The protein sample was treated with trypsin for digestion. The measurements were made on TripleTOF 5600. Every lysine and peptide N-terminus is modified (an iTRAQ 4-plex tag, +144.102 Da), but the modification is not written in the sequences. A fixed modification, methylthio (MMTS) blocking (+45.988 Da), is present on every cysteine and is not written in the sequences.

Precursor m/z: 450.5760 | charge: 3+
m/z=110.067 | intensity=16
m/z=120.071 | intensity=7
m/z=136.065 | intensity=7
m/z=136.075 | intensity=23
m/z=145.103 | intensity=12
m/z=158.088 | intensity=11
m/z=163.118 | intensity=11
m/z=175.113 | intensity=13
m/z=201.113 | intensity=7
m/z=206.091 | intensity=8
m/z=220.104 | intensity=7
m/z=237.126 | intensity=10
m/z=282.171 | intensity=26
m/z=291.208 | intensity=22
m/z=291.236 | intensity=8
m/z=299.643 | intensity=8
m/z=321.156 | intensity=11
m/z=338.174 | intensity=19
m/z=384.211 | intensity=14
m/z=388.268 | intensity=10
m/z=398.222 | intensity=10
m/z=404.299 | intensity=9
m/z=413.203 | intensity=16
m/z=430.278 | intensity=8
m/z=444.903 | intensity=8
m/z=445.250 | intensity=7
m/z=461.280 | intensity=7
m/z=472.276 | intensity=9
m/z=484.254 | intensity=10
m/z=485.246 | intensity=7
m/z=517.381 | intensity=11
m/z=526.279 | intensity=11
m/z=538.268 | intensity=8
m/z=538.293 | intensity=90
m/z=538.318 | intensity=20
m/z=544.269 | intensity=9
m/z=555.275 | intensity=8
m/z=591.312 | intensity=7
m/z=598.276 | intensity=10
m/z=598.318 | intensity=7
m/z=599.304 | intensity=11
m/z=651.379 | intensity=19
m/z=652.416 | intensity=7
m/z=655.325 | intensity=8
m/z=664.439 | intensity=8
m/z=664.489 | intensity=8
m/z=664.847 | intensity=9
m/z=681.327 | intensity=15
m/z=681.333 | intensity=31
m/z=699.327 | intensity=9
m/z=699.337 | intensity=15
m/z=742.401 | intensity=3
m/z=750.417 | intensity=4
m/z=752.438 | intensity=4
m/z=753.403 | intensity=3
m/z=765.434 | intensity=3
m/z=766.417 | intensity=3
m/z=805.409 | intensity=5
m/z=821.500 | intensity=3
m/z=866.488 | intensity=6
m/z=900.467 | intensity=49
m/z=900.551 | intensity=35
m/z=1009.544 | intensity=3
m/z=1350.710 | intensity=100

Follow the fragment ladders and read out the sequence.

The precursor appears at m/z 450.5760 with charge 3+; its neutral mass is 1348.706 Da.

y series, reading in from the C-terminus, initial value water plus a proton (19.018):
y? 538.293: +519.275 = unidentified residues
y? 651.379: +113.086 = L/I
y? 752.438: +101.059 = T
y? 866.488: +114.050 = N
The last y ion falls 483.23 short of MH+, which corresponds to unidentified residues

b series read N-terminus first; origin at a proton (1.007):
b1 282.171: +281.164 = H with the terminal +144.10
b2 413.203: +131.032 = M
b3 484.254: +71.051 = A
b5 699.337: +215.083 = tentatively N + T, or Q + S, order unknown

These steps get as far as HMANTL[519.275 Da], leaving the gaps open. Leu and Ile weigh the same, so both are written L.

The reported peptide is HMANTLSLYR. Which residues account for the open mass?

- SLYR: calculated 519.281, observed 519.275
Calculated mass 1348.704 Da; observed 1348.706 Da.

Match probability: 99%
Peak identities: 538.293 [y4]; 651.379 [y5]; 752.438 [y6]; 866.488 [y7]; 282.171 [b1]; 413.203 [b2]; 484.254 [b3]; 299.643 [b4^2+]; 699.337 [b5]; 321.156 [y2-NH3]; 681.327 [b5-H2O]; 444.903 [precursor-NH3^3+]; 136.075 [immonium Y]